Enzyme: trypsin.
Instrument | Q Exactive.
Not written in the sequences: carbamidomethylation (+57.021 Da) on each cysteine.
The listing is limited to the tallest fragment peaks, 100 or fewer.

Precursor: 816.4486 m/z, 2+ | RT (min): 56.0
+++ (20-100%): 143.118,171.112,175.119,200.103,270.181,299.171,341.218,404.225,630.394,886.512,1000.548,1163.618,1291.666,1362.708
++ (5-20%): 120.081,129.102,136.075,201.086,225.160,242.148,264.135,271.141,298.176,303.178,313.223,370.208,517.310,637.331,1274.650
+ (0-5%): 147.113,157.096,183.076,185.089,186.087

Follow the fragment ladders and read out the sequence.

Given a precursor m/z of 816.4486 and a charge of 2+, the neutral mass equals 1630.883 Da.

y series read C-terminus first; origin at water plus a proton (19.018):
y1 175.119: +156.101 = R
y2 303.178: +128.059 = Q
y3 404.225: +101.047 = T
y4 517.310: +113.085 = L/I
y5 630.394: +113.084 = L/I
y 886.512: +256.118 = tentatively Q + Q
y 1000.548: +114.036 = N
y 1163.618: +163.070 = Y
y 1291.666: +128.048 = Q
y 1362.708: +71.042 = A
From: last y ion; to: whole peptide (MH+); difference: 269.18 = a gap that fits L/I + R (order open)

b series, reading in from the N-terminus, initial value a proton (1.007):
b2 171.112: +170.105 = a gap that fits A + V, or G + L/I (order open)
b3 270.181: +99.069 = V
b4 341.218: +71.037 = A

These singly charged ions give only part of the sequence: {170.105}VAQYN{256.118}LLTQR. I and L are not distinguished.

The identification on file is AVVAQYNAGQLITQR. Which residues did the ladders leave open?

AV accounts for the 170.105 gap (calc. 170.106).
AGQ accounts for the 256.118 gap (calc. 256.117).
Calculated mass 1630.879 Da; observed 1630.883 Da.

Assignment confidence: 99%
Annotation: 175.119 y1; 303.178 y2; 404.225 y3; 517.310 y4; 630.394 y5; 886.512 y8; 1000.548 y9; 1163.618 y10; 1291.666 y11; 1362.708 y12; 171.112 b2; 270.181 b3; 341.218 b4; 1274.650 y11-17; 637.331 y11-18(2+); 143.118 a2; 313.223 a4; 186.087 internal-NA; 200.103 internal-AQ; 242.148 internal-QL; 299.171 internal-VAQ; 370.208 internal-AGQL; 136.075 imm(Y)